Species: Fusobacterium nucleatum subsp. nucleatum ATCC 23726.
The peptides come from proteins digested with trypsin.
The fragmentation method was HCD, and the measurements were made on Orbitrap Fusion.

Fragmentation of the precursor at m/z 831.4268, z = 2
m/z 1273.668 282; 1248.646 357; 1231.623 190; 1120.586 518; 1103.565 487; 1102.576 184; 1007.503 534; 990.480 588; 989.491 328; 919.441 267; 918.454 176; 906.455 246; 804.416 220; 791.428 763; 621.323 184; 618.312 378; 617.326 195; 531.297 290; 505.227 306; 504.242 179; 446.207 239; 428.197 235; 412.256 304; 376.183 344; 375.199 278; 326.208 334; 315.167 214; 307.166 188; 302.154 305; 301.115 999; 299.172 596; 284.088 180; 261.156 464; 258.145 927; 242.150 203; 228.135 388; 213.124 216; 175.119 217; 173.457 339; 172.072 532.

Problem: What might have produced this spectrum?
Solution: NGEIQLTDGILAMMR
Confidence in the match: 90%
Lower-ranked matches: none found

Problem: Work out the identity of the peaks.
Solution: 172.072 b2 | 175.119 y1 | 242.150 internal IQ | 284.088 b3-NH3 | 301.115 b3 | 621.323 y5 | 791.428 y7 | 906.455 y8 | 989.491 y9-H2O | 990.480 y9-NH3 | 1007.503 y9 | 1102.576 y10-H2O | 1103.565 y10-NH3 | 1120.586 y10 | 1231.623 y11-NH3 | 1248.646 y11